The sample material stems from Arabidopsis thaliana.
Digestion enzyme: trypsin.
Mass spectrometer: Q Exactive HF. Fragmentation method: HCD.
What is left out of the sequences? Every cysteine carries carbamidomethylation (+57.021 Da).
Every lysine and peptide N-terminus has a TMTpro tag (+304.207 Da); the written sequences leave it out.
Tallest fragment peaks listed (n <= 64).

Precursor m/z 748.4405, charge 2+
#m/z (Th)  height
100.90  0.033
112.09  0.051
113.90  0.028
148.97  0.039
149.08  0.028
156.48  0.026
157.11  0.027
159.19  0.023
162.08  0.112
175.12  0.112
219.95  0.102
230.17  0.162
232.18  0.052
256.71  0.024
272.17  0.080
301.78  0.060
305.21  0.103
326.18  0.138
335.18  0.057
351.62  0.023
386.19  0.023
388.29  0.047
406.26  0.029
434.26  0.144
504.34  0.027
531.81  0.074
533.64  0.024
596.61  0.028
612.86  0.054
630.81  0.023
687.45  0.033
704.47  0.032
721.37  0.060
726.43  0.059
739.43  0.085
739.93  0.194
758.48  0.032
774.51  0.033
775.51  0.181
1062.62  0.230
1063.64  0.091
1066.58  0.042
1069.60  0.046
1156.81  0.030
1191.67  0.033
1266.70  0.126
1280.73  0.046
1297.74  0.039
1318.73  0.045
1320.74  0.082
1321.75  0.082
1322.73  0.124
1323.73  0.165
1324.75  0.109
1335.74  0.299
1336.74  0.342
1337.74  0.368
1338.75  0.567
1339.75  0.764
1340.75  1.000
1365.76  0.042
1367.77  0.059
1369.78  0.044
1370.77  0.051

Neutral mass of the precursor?
Taking the proton mass 1.00728 off the m/z and then multiplying by 2 gives 1494.866 Da.

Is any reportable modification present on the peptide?
No, none.

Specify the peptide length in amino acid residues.
8 residues.

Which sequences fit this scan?
* EGTEAKPR, probability 0.95

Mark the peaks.
175.12 y1, 272.17 y2, 704.47 y3, 775.51 y4, 1062.62 y7, 531.81 y7++, 434.26 b1, 721.37 b4, 612.86 b6++, 1321.75 b7, 157.11 y1-H2O, 687.45 y3-NH3, 758.48 y4-NH3, 406.26 a1, 739.43 p-H2O++, 739.93 p-NH3++, 112.09 R-NH3 immonium, 305.21 whole tag

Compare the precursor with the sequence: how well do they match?
With a calculated m/z of 748.4398, the error comes to +0.9 ppm.